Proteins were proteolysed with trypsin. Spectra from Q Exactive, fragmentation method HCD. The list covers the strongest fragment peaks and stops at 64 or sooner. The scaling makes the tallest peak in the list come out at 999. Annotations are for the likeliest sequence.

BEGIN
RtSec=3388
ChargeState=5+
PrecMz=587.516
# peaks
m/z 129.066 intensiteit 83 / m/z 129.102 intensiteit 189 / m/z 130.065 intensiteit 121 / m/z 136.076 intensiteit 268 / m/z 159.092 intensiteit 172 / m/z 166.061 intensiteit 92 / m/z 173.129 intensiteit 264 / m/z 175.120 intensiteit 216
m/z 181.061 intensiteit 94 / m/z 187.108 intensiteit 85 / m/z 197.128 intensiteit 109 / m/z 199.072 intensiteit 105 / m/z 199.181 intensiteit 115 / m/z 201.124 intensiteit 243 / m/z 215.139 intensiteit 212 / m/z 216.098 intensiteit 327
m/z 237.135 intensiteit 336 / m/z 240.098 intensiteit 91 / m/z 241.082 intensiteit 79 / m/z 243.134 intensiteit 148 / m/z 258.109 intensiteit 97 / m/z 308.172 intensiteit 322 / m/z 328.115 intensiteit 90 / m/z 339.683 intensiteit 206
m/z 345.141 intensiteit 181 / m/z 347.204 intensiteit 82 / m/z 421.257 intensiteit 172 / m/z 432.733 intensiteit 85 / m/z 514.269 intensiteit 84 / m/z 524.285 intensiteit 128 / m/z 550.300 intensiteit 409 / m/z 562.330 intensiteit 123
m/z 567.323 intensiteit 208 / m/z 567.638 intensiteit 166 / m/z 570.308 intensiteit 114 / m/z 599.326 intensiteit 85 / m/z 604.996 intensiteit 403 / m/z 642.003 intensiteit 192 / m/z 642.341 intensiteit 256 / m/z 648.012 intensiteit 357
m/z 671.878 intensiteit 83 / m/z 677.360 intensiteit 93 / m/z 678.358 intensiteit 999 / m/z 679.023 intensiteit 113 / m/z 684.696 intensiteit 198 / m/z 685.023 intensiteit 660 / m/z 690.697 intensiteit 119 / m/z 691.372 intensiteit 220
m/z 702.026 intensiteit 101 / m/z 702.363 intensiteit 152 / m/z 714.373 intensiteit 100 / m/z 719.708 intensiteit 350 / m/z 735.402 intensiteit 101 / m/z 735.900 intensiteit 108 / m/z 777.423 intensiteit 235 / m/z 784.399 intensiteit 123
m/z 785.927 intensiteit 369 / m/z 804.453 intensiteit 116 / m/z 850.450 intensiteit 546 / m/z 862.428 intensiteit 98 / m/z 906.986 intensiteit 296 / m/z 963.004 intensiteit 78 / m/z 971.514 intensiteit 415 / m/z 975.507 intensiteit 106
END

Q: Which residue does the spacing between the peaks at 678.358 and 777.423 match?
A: The gap comes to 99.065. The residue that fits is valine (V), residue mass 99.068.

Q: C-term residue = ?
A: R = arginine.

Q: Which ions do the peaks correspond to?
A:
| m/z | ion |
|---|---|
| 175.120 | y1 |
| 187.108 | int(VS) |
| 215.139 | int(LE-CO) |
| 216.098 | int(SQ) |
| 237.135 | b2 |
| 240.098 | int(EQ-H2O) |
| 243.134 | int(LE) |
| 258.109 | int(EQ) |
| 308.172 | b3 |
| 339.683 | b6^2 |
| 345.141 | int(SQE) |
| 347.204 | y3 |
| 421.257 | b4 |
| 432.733 | b8^2 |
| 524.285 | y13^3 |
| 550.300 | b5 |
| 562.330 | y5 |
| 604.996 | y15^3 |
| 648.012 | y16^3 |
| 678.358 | b6 |
| 690.697 | y17^3 |
| 691.372 | y6 |
| 719.708 | y18^3 |
| 735.402 | y12^2 |
| 735.900 | y12^2 13C |
| 777.423 | b7 |
| 785.927 | y13^2 |
| 804.453 | y7 |
| 850.450 | y14^2 |
| 906.986 | y15^2 |
| 963.004 | y16-NH3^2 |
| 971.514 | y16^2 |

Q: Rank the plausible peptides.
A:
1) VHALEQVSQELETQLRMHLESKATR	0.99